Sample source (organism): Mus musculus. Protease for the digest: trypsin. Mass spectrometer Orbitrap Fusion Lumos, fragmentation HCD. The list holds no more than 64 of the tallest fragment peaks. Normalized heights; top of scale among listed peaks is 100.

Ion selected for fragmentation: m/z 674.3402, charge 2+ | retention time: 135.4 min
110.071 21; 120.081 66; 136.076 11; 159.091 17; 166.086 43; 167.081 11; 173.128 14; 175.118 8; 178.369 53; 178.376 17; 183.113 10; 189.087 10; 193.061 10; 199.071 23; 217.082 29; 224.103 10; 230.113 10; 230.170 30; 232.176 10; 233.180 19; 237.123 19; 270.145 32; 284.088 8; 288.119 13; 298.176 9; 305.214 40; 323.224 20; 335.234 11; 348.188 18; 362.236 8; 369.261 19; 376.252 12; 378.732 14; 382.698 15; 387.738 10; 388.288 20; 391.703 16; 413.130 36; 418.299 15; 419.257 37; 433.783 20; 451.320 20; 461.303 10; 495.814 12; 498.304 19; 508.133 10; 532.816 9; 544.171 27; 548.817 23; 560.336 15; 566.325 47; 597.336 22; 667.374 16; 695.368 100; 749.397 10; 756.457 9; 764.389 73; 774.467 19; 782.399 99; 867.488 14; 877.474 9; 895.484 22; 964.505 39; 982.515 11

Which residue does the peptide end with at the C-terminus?
F (phenylalanine).

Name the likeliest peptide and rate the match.
(+304.21)-NFESLSEAF
Confidence in the match: 0.99

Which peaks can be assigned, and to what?
166.086 [y1], 237.123 [y2], 419.257 [b1], 566.325 [b2], 695.368 [b3], 782.399 [b4], 895.484 [b5], 982.515 [b6], 764.389 [b4-18], 877.474 [b5-18], 964.505 [b6-18], 667.374 [a3], 867.488 [a5], 288.119 [SEA internal], 120.081 [immonium F], 305.214 [tag ion]

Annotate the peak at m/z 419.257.
You are looking at b1 at m/z 419.257, which corresponds to the first residue (N), charge 1+.

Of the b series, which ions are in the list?
b1, b2, b3, b4, b5 and b6.

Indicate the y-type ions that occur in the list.
y1 and y2.